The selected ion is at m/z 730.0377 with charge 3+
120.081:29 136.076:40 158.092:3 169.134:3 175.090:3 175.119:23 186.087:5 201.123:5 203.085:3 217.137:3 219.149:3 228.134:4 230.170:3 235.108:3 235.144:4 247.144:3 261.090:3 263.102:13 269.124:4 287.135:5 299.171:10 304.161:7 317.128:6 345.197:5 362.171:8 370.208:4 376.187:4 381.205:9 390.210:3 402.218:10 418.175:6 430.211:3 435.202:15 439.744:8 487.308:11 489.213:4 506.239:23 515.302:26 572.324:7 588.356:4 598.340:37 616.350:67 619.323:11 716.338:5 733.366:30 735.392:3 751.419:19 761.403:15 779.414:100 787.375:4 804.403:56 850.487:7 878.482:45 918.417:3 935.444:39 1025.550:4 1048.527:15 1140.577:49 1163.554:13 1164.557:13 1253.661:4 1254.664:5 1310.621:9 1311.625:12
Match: [TMT6plex]-DGITYVFDLMANLAMER (confidence 99%)
Molecular formula: C94[13C]4H155N22[15N]O29S2
Monoisotopic mass: 2187.0907 Da
Precursor mass error: +0.3 ppm
Explained intensity: 95%
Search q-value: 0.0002
Source protein: Tetratricopeptide repeat protein 19 homolog, mitochondrial (Ttc19, Q8SYD0)
Protein positions: 134-150
Protein's organism: Drosophila melanogaster
Peak annotations:
120.081 → immonium F
136.076 → immonium Y
158.092 → y1-NH3
175.090 → int. MA-CO
175.119 → y1
186.087 → int. AN
203.085 → int. MA
219.149 → int. VF-CO
228.134 → int. NL
230.170 → tag ion
235.108 → int. FD-CO
247.144 → int. VF
261.090 → int. ME
263.102 → int. FD
287.135 → y2-NH3
299.171 → int. ANL
304.161 → y2
317.128 → int. MAN
345.197 → b1
362.171 → int. VFD
370.208 → int. ANLA
376.187 → int. FDL
402.218 → b2
418.175 → y3-NH3
430.211 → int. LMAN
435.202 → y3
487.308 → a3
489.213 → y4-NH3
506.239 → y4
515.302 → b3
588.356 → a4
598.340 → b4-H2O
616.350 → b4
619.323 → y5
716.338 → y6-NH3
733.366 → y6
751.419 → a5
761.403 → b5-H2O
779.414 → b5
787.375 → y7-NH3
804.403 → y7
850.487 → a6
878.482 → b6
918.417 → y8-NH3
935.444 → y8
1025.550 → b7
1048.527 → y9
1140.577 → b8
1163.554 → y10
1164.557 → y10 isotope
1253.661 → b9
1254.664 → b9 isotope
1310.621 → y11
1311.625 → y11 isotope

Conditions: Sample: Drosophila melanogaster. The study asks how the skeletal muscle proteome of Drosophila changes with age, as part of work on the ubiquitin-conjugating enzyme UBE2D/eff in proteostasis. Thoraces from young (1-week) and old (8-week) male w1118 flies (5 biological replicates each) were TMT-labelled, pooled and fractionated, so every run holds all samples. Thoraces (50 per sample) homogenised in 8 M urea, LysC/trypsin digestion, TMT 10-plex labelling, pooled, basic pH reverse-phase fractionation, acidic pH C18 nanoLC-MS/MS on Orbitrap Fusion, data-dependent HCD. Sample details: run type: fraction series; strain: w1118; material: thorax (skeletal muscle), male; mixed conditions: age 1 week and 8 weeks; fraction: 14. Proteins were cut into peptides with trypsin. Fragmentation: HCD; instrument: Orbitrap Fusion.